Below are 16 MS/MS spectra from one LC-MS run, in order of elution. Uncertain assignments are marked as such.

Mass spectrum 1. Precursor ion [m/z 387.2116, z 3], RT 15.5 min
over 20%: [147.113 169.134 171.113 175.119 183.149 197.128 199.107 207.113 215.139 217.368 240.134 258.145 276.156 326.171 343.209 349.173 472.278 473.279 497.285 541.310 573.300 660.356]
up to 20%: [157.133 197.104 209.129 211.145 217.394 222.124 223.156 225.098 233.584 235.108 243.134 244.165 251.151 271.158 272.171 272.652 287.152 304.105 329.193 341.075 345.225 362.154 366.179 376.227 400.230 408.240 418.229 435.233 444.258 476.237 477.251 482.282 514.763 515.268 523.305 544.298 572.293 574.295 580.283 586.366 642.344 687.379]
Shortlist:
  LEEKPTISDK (prob. 90%)
Formula: C50H86N12O19
Calculated mass: 1158.6132 Da
Cleavages seen: 4 of 9
Protein match: Microtubule-associated protein (MAP2, F1MEW3)
Protein positions: 609-618
Assigned peaks: [(147.113, "y1"), (349.173, "y3"), (660.356, "y6"), (243.134, "b2"), (642.344, "y6-18"), (514.763, "y9-18(2+)"), (515.268, "y9-17(2+)"), (215.139, "a2")]

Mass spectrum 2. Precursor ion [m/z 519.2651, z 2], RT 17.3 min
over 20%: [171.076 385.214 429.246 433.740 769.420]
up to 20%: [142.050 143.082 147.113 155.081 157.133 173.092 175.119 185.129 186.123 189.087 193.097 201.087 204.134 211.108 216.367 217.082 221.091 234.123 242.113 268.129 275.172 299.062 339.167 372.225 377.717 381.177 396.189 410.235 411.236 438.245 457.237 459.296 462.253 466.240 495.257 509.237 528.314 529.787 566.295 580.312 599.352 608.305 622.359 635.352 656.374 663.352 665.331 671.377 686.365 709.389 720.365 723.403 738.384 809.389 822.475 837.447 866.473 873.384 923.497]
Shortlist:
  AENTYAQIK (prob. 90%)
Formula: C45H72N12O16
Calculated mass: 1036.5189 Da
Cleavages seen: 5 of 8
Protein match: Microtubule actin crosslinking factor 1 (MACF1, A0AAA9T0L5)
Protein positions: 5971-5979
Assigned peaks: [(147.113, "y1"), (459.296, "y4"), (622.359, "y5"), (723.403, "y6"), (837.447, "y7"), (201.087, "b2"), (173.092, "a2")]

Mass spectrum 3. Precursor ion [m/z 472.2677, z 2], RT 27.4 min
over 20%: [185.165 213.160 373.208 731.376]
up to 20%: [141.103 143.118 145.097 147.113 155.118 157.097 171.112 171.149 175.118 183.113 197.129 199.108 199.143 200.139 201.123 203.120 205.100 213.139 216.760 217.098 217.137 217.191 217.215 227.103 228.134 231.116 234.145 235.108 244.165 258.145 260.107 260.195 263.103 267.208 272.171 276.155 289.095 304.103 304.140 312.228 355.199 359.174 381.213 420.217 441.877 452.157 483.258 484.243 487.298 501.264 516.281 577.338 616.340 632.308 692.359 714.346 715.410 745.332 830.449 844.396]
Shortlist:
  LVVMQPEK (prob. 99%)
Formula: C42H74N10O12S
Calculated mass: 942.5208 Da
Cleavages seen: 7 of 7
Protein match: Protein disulfide-isomerase A4 (PDIA4, Q29RV1)
Protein positions: 354-361
Assigned peaks: [(147.113, "y1"), (276.155, "y2"), (373.208, "y3"), (501.264, "y4"), (632.308, "y5"), (731.376, "y6"), (830.449, "y7"), (213.160, "b2"), (312.228, "b3"), (258.145, "y2-18"), (355.199, "y3-18"), (483.258, "y4-18"), (484.243, "y4-17"), (714.346, "y6-17"), (185.165, "a2"), (171.149, "int VV-28"), (199.108, "int PE-28"), (199.143, "int VV"), (203.120, "int VM-28"), (227.103, "int PE"), (231.116, "int VM"), (260.107, "int MQ"), (359.174, "int VMQ")]

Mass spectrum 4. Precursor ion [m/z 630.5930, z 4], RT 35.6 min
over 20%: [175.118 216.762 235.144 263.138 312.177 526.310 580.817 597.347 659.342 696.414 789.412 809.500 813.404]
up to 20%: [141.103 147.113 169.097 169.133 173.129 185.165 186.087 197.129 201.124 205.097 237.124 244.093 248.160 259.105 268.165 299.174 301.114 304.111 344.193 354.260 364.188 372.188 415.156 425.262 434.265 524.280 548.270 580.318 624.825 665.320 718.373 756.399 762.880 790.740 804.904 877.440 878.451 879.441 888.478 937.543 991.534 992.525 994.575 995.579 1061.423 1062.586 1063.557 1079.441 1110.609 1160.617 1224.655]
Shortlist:
  ISLQNQPIGVHREPPPPPSSVNR (prob. 90%)
Formula: C110H179N35O33
Calculated mass: 2518.3405 Da
Cleavages seen: 6 of 22
Protein match: phosphoinositide 5-phosphatase (OCRL, A0AAA9U0Y4)
Protein positions: 164-186
Assigned peaks: [(175.118, "y1"), (659.342, "y6"), (756.399, "y7"), (524.280, "y10(2+)"), (580.318, "y16(3+)"), (201.124, "b2"), (804.904, "y15-17(2+)"), (173.129, "a2")]
Probably co-isolated: VYTGNENDGQIVATIHR, charge 3, m/z 629.65; its peaks: b2 263.138, y2 312.177, b3 364.188, y3 425.262, y4 526.310, y5 597.347, y6 696.414, y7 809.500, y9 994.575

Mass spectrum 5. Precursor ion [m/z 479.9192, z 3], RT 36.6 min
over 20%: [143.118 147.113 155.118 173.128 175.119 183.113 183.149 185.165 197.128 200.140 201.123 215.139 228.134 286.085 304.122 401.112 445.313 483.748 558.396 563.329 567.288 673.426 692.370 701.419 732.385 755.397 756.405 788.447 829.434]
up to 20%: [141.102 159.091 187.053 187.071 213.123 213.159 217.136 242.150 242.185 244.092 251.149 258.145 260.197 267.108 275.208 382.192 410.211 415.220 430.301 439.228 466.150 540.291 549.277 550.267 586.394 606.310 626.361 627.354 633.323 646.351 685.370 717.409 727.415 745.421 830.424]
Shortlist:
  NLMLHHEFLQR (prob. 99%)
Formula: C64H100N20O16S
Calculated mass: 1436.7347 Da
Cleavages seen: 7 of 10
Protein match: Complement component C8 beta chain (C8B, F1N102)
Protein positions: 310-320
Assigned peaks: [(175.119, "y1"), (563.329, "y4"), (692.370, "y5"), (829.434, "y6"), (415.220, "y6(2+)"), (483.748, "y7(2+)"), (540.291, "y8(2+)"), (228.134, "b2"), (200.140, "a2"), (382.192, "int MLH")]

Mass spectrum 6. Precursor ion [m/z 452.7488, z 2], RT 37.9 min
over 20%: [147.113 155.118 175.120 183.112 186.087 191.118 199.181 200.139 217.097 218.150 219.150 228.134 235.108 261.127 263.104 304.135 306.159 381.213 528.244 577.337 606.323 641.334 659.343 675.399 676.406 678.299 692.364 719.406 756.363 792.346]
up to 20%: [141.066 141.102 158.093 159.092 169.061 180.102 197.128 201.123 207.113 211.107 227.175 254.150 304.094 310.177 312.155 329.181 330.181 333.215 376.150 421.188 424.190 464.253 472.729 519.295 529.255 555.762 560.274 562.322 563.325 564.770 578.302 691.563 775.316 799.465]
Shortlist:
  ANLSWSVK (prob. 90%)
Formula: C41H65N11O12
Calculated mass: 903.4814 Da
Cleavages seen: 5 of 7
Protein match: Lysosomal alpha-mannosidase (MAN2B1, Q29451)
Protein positions: 368-375
Assigned peaks: [(147.113, "y1"), (333.215, "y3"), (519.295, "y4"), (606.323, "y5"), (719.406, "y6"), (186.087, "b2"), (169.061, "b2-17"), (158.093, "a2"), (159.092, "immonium W")]

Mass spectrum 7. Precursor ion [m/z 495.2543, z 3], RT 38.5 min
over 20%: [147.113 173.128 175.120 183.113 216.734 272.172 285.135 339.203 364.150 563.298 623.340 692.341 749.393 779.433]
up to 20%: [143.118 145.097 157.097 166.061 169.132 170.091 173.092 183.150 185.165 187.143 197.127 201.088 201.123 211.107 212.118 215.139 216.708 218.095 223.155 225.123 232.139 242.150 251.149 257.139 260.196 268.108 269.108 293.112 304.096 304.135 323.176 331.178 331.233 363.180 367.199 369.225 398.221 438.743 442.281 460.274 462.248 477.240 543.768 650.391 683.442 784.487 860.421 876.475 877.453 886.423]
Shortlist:
  FHITVGHETVMGR (prob. 99%)
Formula: C65H102N20O18S
Calculated mass: 1482.7402 Da
Cleavages seen: 9 of 12
Protein match: Selenocysteine-specific elongation factor (EEFSEC, A0AAA9TPD5)
Protein positions: 329-341
Assigned peaks: [(175.120, "y1"), (232.139, "y2"), (363.180, "y3"), (462.248, "y4"), (563.298, "y5"), (692.341, "y6"), (886.423, "y8"), (543.768, "y10(2+)"), (285.135, "b2"), (398.221, "b3"), (257.139, "a2")]

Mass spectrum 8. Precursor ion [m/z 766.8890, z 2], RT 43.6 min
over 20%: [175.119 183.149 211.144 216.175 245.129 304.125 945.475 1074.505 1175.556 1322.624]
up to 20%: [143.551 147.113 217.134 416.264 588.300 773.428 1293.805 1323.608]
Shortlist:
  LPFTEGDTQQLQR (prob. 99%)
Formula: C66H105N19O23
Calculated mass: 1531.7631 Da
Cleavages seen: 7 of 12
Protein match: RAP1 GTPase activating protein 2 (RAP1GAP2, A0A3Q1LME0)
Protein positions: 436-448
Assigned peaks: [(175.119, "y1"), (416.264, "y3"), (773.428, "y6"), (945.475, "y8"), (1074.505, "y9"), (1175.556, "y10"), (1322.624, "y11"), (211.144, "b2"), (588.300, "b5"), (183.149, "a2"), (217.134, "int PF-28"), (245.129, "int PF")]

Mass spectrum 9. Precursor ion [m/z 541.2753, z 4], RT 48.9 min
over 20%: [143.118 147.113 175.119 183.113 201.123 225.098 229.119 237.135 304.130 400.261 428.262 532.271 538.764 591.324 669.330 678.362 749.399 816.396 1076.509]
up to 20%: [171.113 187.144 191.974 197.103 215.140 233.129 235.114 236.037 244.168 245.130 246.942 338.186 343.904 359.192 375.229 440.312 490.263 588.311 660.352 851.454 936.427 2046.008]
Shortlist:
  RISAYSALSHPYFHDLER (prob. 99%)
Formula: C98H144N28O28
Calculated mass: 2161.0705 Da
Cleavages seen: 9 of 17
Protein match: Cyclin-dependent kinase 4 (CDK6, E1BC36)
Protein positions: 288-305
Assigned peaks: [(175.119, "y1"), (532.271, "y4"), (669.330, "y5"), (816.396, "y6"), (1076.509, "y8"), (538.764, "y8(2+)"), (428.262, "b4"), (591.324, "b5"), (678.362, "b6"), (749.399, "b7"), (660.352, "b6-18"), (359.192, "int SALS")]

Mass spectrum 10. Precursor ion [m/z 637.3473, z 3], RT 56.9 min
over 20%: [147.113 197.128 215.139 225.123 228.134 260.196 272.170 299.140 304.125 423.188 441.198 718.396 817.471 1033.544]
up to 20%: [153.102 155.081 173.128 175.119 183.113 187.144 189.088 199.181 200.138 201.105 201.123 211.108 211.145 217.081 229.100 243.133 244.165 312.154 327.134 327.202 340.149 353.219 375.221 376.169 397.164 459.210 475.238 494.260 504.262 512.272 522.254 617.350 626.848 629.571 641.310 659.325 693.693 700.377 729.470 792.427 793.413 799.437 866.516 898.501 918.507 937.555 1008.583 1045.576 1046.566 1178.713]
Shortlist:
  INVASC[Carbamidomethyl]SLGAAHASIVLAR (prob. 90%)
Formula: C81H140N26O25S
Calculated mass: 1909.0204 Da
Cleavages seen: 8 of 18
Protein match: Isobutyryl-CoA dehydrogenase, mitochondrial (ACAD8, Q0NXR6)
Protein positions: 279-297
Assigned peaks: [(175.119, "y1"), (729.470, "y7"), (866.516, "y8"), (937.555, "y9"), (1008.583, "y10"), (1178.713, "y12"), (792.427, "y16(2+)"), (228.134, "b2"), (327.202, "b3"), (211.108, "b2-17"), (200.138, "a2")]
Probably co-isolated: ELDTVTLEDIK, charge 2, m/z 638.34; its peaks: y1 147.113, b2 243.133, y2 260.196, y3 375.221, b4 459.210, y4 504.262, y5 617.350, b6 659.325, y6 718.396, y7 817.471, y8 918.507, y9 1033.544

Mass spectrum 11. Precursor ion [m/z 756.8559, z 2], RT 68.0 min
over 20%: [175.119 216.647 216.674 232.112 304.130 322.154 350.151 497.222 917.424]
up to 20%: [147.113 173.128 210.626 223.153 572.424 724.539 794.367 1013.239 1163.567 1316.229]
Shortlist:
  WYFVPSVGQC[Carbamidomethyl]NR (prob. 90%)
Formula: C69H97N19O18S
Calculated mass: 1511.6980 Da
Cleavages seen: 4 of 11
Protein match: Papilin (PAPLN, A0AAA9RVQ1)
Protein positions: 806-817
Assigned peaks: [(175.119, "y1"), (917.424, "y8"), (1163.567, "y10"), (350.151, "b2"), (497.222, "b3"), (322.154, "a2")]

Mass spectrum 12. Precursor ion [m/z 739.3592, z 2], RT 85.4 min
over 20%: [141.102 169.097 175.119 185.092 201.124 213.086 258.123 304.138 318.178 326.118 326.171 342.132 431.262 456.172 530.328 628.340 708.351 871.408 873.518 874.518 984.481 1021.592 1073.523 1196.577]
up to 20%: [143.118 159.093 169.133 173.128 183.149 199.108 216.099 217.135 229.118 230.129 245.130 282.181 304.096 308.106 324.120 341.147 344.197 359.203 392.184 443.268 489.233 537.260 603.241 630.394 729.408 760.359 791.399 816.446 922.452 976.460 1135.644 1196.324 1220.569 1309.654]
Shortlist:
  WAFPC[Carbamidomethyl]GTWLPSR (prob. 90%)
Formula: C70H96N18O16S
Calculated mass: 1476.6972 Da
Cleavages seen: 6 of 11
Protein match: L-aminoadipate-semialdehyde dehydrogenase-phosphopantetheinyl transferase (AASDHPPT, A0A3Q1LL63)
Protein positions: 19-30
Assigned peaks: [(175.119, "y1"), (359.203, "y3"), (816.446, "y7"), (976.460, "y8"), (1073.523, "y9"), (537.260, "y9(2+)"), (1220.569, "y10"), (258.123, "b2"), (230.129, "a2"), (159.093, "immonium W")]
Probably co-isolated: DPENFPFVVLGNK, charge 2, m/z 738.38; its peaks: b2 213.086, y3 318.178, b3 342.132, y4 431.262, b4 456.172, y5 530.328, b5 603.241, y8 873.518

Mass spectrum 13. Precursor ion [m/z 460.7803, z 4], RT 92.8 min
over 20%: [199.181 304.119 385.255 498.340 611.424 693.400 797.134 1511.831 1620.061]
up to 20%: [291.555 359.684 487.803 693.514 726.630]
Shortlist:
  VNHIGPFLLTHLLLPR (prob. 60%)
Assigned peaks: [(385.255, "y3"), (498.340, "y4"), (611.424, "y5")]

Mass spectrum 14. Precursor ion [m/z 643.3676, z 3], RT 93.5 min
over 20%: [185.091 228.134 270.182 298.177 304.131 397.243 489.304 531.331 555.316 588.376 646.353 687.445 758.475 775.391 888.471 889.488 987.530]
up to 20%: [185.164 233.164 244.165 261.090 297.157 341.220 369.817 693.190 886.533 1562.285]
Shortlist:
  AGVLFAVTDPAQAVVSVGVK (prob. 90%)
Formula: C88H146N22O26
Calculated mass: 1927.0779 Da
Cleavages seen: 7 of 19
Protein match: Collagen type XVIII alpha 1 chain (COL18A1, F1N6W9)
Protein positions: 538-557
Assigned peaks: [(489.304, "y5"), (588.376, "y6"), (687.445, "y7"), (758.475, "y8"), (886.533, "y9"), (228.134, "b3"), (341.220, "b4"), (270.182, "int GVL"), (297.157, "int PAQ")]

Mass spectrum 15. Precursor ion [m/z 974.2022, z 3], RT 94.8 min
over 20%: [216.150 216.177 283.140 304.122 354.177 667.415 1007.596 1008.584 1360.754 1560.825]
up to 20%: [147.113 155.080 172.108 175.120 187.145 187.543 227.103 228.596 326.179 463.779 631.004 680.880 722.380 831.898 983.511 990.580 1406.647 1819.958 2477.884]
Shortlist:
  GPPPSGIATLVSGIAGGGAPGQAPGSVPGPGLVK (prob. 60%)
Assigned peaks: [(147.113, "y1"), (667.415, "y7"), (1007.596, "y11"), (1360.754, "y15"), (680.880, "y15(2+)"), (155.080, "b2"), (990.580, "b11"), (1560.825, "b19"), (283.140, "int PGQ"), (354.177, "int APGQ")]

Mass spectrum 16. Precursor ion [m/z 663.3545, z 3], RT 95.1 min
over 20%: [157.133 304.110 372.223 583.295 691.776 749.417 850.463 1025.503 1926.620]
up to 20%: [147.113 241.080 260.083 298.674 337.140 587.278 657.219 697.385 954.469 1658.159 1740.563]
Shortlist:
  GQHFILEEAITGDFALVK (prob. 90%)
Formula: C92H142N22O27
Calculated mass: 1987.0415 Da
Cleavages seen: 6 of 17
Protein match: Succinyl-CoA:3-ketoacid-coenzyme A transferase (OXCT1, A0A3Q1LIX4)
Protein positions: 194-211
Assigned peaks: [(147.113, "y1"), (749.417, "y7"), (850.463, "y8"), (583.295, "b5"), (954.469, "b8"), (1025.503, "b9")]

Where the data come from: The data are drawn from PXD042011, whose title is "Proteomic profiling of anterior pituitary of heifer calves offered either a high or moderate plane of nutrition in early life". Organism of origin: Bos taurus. Peptides were produced with trypsin as the protease. Spectra were acquired by HCD fragmentation; the instrument was Q Exactive HF.